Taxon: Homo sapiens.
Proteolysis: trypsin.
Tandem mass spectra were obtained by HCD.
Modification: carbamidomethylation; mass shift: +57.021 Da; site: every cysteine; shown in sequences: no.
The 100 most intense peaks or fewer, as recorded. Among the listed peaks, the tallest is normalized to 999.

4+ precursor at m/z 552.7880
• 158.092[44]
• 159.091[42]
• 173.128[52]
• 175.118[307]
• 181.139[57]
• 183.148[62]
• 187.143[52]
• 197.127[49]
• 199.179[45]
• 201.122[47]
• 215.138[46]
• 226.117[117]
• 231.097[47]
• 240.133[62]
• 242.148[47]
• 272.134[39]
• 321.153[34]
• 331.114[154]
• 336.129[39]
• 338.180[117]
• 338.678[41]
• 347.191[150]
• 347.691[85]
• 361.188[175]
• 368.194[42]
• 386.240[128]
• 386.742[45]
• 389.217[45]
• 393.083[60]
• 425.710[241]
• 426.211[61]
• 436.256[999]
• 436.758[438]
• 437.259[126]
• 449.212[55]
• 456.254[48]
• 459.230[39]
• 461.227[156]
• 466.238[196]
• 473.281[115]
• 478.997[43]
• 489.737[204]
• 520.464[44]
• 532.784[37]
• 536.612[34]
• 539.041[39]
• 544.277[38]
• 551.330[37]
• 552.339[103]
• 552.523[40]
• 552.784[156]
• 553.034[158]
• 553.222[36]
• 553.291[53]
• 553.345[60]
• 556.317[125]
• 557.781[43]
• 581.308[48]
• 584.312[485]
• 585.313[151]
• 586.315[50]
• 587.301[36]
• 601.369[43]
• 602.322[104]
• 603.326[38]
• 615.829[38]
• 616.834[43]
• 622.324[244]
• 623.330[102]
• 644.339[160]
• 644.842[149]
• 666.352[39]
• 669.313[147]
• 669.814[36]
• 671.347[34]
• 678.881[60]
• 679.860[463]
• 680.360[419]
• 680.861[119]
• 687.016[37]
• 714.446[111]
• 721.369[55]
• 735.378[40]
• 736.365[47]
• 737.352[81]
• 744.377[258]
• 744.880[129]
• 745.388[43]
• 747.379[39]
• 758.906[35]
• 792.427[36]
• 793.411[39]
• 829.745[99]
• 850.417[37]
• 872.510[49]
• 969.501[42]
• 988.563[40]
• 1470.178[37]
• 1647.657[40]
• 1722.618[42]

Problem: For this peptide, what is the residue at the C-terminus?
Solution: Arginine, i.e. R.

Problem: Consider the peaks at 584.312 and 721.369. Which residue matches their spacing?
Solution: The gap amounts to 137.057; the matching residue is histidine (H) at residue mass 137.059.

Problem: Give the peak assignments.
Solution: y1 +R 175.118, y4 +ALN 473.281, y5 +E 602.322, y7^2+ +LR 436.256, y10^2+ +LMD 615.829, y11^2+ +G 644.339, y12^2+ +A 679.860, y13^2+ +E 744.377, b2 +DR 272.134, b4 +LA 456.254, b5 +Q 584.312, b6 +H 721.369, b6^2+ 361.188, b7 +E 850.417, b7^2+ 425.710, b8^2+ +A 461.227, b9^2+ +G 489.737, b12^2+ +LMD 669.313, y1-17 158.092, y8-17 969.501, y12-17^2+ 671.347, y13-18^2+ 735.378, b3-17 368.194, a5 556.317, precursor^4+ 552.784, internal-AGL 242.148, b7^2+ isotope 426.211, y7^2+ isotope 436.758, y7^2+ 2nd isotope 437.259, precursor^4+ isotope 553.034, b5 isotope 585.313, b5 2nd isotope 586.315, y5 isotope 603.326, y11^2+ isotope 644.842, b12^2+ isotope 669.814, y12^2+ isotope 680.360, y12^2+ 2nd isotope 680.861, y13^2+ isotope 744.880, y13^2+ 2nd isotope 745.388

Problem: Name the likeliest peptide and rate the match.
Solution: DRLAQHEAGLMDLREALNR
Conf.: secure, 99%

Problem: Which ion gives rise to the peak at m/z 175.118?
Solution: That's y1 at m/z 175.118, in other words the last residue (R), charge 1+.

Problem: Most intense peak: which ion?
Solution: Identity of m/z 436.256: y7^2+ - the last 7 residues (LREALNR), charge 2+.